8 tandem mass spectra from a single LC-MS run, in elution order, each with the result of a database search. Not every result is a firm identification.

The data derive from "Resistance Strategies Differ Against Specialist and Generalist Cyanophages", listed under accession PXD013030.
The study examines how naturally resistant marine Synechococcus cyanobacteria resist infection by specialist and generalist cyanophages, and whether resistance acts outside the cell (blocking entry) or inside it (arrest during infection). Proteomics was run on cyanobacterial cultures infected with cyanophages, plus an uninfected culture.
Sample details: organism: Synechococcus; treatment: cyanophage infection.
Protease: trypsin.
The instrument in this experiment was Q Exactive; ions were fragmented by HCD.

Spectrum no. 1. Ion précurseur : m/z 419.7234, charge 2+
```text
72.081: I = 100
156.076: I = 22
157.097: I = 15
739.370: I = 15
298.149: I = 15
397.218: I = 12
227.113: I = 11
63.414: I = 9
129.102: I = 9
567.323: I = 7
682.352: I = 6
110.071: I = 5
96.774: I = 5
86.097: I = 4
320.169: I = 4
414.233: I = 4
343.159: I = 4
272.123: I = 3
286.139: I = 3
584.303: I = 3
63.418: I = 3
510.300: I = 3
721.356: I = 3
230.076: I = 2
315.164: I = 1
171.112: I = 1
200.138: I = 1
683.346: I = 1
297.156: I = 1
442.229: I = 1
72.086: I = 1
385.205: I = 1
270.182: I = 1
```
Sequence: VGDGLVAAH
Conf.: 99%
Runners-up: none found
Modified residues: none | Formula: C36H59N11O12 | Error: -2.6 ppm | Intensity explained: 89% | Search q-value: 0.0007 | Precursor neutral mass: 837.432 Da | Residues whose order the peaks leave open: none
Identified fragments:
  72.081 immonium V
  86.097 immonium L/I
  110.071 immonium H
  129.102 a2
  156.076 y1
  157.097 b2
  171.112 int. GL
  227.113 y2
  230.076 int. GDG
  270.182 int. GLV
  272.123 b3
  286.139 int. DGL
  298.149 y3
  343.159 int. GDGL
  385.205 int. DGLV
  397.218 y4
  414.233 a5
  442.229 b5
  510.300 y5
  567.323 y6
  682.352 y7
  721.356 y8-H2O
  739.370 y8

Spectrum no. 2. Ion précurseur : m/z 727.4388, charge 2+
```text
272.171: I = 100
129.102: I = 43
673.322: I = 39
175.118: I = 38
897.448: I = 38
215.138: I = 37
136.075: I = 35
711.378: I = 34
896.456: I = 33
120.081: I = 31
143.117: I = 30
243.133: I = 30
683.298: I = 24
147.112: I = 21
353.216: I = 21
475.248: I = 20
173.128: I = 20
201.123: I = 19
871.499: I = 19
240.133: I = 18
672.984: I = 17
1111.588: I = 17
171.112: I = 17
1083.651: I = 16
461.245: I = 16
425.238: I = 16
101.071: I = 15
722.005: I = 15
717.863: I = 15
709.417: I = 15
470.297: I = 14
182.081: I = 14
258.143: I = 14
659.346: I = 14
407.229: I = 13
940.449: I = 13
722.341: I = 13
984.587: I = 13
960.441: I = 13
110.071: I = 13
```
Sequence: (cam)-VTIVLGTRPEAIK
Conf.: 30%
Runners-up: none found
Precursor neutral mass: 1452.863 Da
Identified fragments:
  129.102 a1
  147.112 y1
  240.133 b2-H2O
  258.143 b2
  353.216 b3-H2O
  470.297 b4
  871.499 y8
  984.587 y9
  1083.651 y10

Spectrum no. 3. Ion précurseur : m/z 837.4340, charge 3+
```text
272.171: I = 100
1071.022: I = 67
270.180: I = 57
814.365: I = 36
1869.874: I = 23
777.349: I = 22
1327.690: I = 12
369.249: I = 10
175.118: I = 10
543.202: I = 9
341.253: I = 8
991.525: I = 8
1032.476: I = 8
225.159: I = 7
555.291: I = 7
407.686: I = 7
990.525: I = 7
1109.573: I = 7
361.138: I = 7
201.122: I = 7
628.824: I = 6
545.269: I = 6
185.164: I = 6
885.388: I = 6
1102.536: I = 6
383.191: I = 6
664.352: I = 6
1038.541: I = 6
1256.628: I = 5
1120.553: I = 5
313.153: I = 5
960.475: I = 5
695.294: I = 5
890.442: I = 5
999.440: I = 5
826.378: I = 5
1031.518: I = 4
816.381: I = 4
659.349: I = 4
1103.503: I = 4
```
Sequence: GVLVPC(cam)LSRPDVIAFAPGDSADPR as its M+1 isotope
Conf.: 90%
Runners-up: none found
Modified residues: carbamidomethylation on C6 | Formula: C110H177N31O34S | Intensity explained: 64% | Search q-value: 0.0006 | Precursor neutral mass: 2509.280 Da (M+1 peak) | Residues whose order the peaks leave open: G1-L3, P5-I13, F15-A16, P17-D19, S20-D22
Identified fragments:
  175.118 y1
  201.122 int. LS
  270.180 b3
  272.171 y2
  341.253 a4
  369.249 b4
  407.686 y8^2
  543.202 int. PGDSAD
  545.269 y5
  814.365 y8
  1032.476 y10
  1071.022 y20^2
  1103.503 y11
  1120.553 y21^2

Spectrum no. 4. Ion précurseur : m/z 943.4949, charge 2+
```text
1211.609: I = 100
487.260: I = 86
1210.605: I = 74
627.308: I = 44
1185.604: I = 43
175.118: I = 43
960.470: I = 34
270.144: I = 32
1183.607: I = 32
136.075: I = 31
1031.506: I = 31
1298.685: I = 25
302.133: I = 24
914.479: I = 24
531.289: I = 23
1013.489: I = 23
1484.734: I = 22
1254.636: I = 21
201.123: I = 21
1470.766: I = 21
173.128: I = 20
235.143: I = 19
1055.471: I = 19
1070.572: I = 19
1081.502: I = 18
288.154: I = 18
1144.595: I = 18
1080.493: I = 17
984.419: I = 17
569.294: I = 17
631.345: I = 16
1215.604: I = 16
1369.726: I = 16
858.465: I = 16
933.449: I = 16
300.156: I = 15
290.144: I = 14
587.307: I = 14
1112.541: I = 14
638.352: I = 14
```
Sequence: TEALTAIDGVQWLPASGR as its M+1 isotope
Conf.: 99%
Runners-up: none found
Modified residues: none | Formula: C83H133N23O27 | Intensity explained: 32% | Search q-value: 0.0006 | Precursor neutral mass: 1884.975 Da (M+1 peak) | Residues whose order the peaks leave open: T1-A3, G9-V10, Q11-L13, P14-G17
Identified fragments:
  175.118 y1
  300.156 int. AID
  302.133 b3
  487.260 y5
  569.294 b6-H2O
  587.307 b6
  914.479 y8
  1070.572 y10
  1185.604 y11
  1298.685 y12
  1369.726 y13
  1470.766 y14

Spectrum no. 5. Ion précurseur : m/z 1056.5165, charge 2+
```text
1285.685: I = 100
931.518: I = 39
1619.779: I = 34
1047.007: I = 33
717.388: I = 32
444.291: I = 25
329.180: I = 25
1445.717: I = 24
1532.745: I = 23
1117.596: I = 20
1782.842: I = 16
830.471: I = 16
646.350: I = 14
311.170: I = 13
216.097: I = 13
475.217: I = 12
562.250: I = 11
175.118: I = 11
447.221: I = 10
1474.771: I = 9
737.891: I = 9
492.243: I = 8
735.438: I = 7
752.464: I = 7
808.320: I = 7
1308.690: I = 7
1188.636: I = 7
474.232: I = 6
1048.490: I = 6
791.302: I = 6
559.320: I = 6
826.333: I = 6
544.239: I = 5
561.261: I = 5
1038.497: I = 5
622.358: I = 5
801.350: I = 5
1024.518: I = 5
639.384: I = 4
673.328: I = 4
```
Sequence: QSLYSSC(cam)PAWTIASDGLVR as its M+1 isotope
Conf.: 99%
Runners-up: none found
Modified residues: carbamidomethylation on C7 | Formula: C92H143N25O30S | Intensity explained: 84% | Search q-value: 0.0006 | Precursor neutral mass: 2111.018 Da (M+1 peak) | Residues whose order the peaks leave open: Q1-S2, G16-V18
Identified fragments:
  175.118 y1
  216.097 b2
  311.170 b3-H2O
  329.180 b3
  444.291 y4
  474.232 b4-H2O
  475.217 b4-NH3
  492.243 b4
  559.320 y5
  561.261 b5-H2O
  562.250 b5-NH3
  646.350 y6
  717.388 y7
  808.320 b7-H2O
  826.333 b7
  830.471 y8
  931.518 y9
  1047.007 prec-H2O^2
  1117.596 y10
  1188.636 y11
  1285.685 y12
  1445.717 y13
  1532.745 y14
  1619.779 y15
  1782.842 y16

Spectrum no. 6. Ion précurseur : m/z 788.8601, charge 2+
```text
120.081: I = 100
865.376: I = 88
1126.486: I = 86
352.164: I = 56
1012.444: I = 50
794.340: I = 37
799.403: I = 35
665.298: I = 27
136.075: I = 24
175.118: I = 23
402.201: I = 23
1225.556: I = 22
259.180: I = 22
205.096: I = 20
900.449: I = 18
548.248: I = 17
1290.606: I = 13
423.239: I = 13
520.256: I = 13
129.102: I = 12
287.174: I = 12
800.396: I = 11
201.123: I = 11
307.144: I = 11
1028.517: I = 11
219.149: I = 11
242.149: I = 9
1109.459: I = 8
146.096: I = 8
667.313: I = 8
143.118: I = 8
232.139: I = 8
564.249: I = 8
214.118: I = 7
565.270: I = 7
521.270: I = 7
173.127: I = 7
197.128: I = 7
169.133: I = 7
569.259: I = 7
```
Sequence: FGFVNFAETW(diox)NGR
Conf.: 85%
Runners-up: none found
Modified residues: dioxidation on W10 | Formula: C73H97N19O21 | Error: -3.2 ppm | Intensity explained: 65% | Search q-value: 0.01 | Precursor neutral mass: 1575.706 Da | Residues whose order the peaks leave open: F1-G2, W10-N11
Identified fragments:
  120.081 immonium F
  175.118 y1
  205.096 b2
  214.118 int. VN
  232.139 y2
  352.164 b3
  548.248 b5-NH3
  564.249 y4
  565.270 b5
  665.298 y5
  794.340 y6
  865.376 y7
  1012.444 y8
  1109.459 y9-NH3
  1126.486 y9
  1225.556 y10

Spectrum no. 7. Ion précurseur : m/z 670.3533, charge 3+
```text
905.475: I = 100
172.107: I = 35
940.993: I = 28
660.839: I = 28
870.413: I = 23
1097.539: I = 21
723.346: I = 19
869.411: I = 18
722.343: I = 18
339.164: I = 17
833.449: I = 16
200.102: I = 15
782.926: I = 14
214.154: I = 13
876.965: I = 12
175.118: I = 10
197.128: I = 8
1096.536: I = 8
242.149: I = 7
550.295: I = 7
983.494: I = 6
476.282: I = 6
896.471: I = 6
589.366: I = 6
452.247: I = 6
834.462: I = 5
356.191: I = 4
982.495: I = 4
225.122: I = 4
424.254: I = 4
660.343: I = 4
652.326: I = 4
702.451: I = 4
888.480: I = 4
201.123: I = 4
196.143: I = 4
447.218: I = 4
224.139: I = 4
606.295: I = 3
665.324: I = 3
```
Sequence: (cam)-AAGSTGERPFFEIITSIR
Conf.: 80%
Runners-up: none found
Precursor neutral mass: 2008.038 Da
Identified fragments:
  172.107 a2
  175.118 y1
  200.102 b2
  201.123 int. SI
  476.282 y4
  589.366 y5
  702.451 y6
  782.926 y13^2
  833.449 y14^2
  876.965 y15^2
  896.471 y16-H2O^2
  905.475 y16^2
  940.993 y17^2

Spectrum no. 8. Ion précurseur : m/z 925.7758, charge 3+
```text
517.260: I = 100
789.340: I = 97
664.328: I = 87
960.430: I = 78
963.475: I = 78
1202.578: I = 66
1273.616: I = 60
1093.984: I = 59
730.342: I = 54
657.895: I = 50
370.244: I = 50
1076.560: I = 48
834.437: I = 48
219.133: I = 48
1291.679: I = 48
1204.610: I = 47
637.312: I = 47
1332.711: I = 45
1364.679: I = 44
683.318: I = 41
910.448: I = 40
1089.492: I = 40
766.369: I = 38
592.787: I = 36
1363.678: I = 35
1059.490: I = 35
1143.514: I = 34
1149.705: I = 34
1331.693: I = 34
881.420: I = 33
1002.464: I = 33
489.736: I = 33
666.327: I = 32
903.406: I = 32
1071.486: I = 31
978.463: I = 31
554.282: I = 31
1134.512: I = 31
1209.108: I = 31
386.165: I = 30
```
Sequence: DQVM(ox)EGIPELVDEVQIEAVFPDGTK as its M+1 isotope
Conf.: 75%
Runners-up: DQVM(ox)EGIPELVDEVQ(deam)IEAVFPDGTK (10%); DQ(deam)VM(ox)EGIPELVDEVQIEAVFPDGTK (5%)
A deamidated peptide is hard to tell from a heavier isotope of the unmodified one.
Precursor neutral mass: 2774.306 Da (M+1 peak)
Identified fragments (top candidate):
  517.260 y5
  554.282 int. PELVD
  664.328 y6
  683.318 int. PELVDE
  789.340 b7
  834.437 y8
  963.475 y9
  1076.560 y10
  1204.610 y11